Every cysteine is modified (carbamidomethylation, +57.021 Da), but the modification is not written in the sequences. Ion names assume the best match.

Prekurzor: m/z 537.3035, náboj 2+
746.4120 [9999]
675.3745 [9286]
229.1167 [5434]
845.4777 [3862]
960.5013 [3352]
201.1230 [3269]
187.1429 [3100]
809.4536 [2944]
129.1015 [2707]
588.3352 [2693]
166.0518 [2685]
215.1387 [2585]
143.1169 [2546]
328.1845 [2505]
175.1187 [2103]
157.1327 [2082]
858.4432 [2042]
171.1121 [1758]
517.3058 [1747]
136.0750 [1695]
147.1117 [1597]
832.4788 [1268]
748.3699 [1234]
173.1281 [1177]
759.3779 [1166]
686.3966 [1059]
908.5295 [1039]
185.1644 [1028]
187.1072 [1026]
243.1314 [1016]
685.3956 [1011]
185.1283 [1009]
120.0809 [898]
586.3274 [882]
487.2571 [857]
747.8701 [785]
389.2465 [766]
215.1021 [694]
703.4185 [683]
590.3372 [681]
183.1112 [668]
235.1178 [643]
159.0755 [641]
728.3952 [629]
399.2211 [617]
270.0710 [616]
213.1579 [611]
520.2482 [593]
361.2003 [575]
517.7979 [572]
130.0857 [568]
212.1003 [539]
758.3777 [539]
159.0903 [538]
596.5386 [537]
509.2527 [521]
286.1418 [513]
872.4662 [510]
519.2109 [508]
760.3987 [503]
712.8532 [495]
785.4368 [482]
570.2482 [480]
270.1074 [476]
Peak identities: 143.1169 [int(VA-CO)] | 159.0755 [int(AS)] | 171.1121 [int(VA)] | 175.1187 [y1] | 187.1072 [int(DV-CO)] | 187.1429 [int(TL-CO)] | 201.1230 [a2] | 215.1021 [int(DV)] | 215.1387 [int(TL)] | 229.1167 [b2] | 328.1845 [b3] | 389.2465 [y3] | 399.2211 [b4] | 517.3058 [y4] | 675.3745 [y6] | 728.3952 [y7-H2O] | 746.4120 [y7] | 845.4777 [y8] | 960.5013 [y9]
First choice: LDVASAQTLR
Chance of being right: 99%
Other candidates: none
Modified residues: none
Calculated monoisotopic mass: 1072.5877 Da
Measured neutral mass: 1072.592 Da

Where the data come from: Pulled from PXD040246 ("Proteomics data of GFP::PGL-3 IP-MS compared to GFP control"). Species sampled: Caenorhabditis elegans. The sample: material: embryos; treatment: heat stress (26 °C); extract: GFP-Trap immunoprecipitation. Protein cleavage by trypsin. Run on Orbitrap Exploris 480, fragmented with HCD.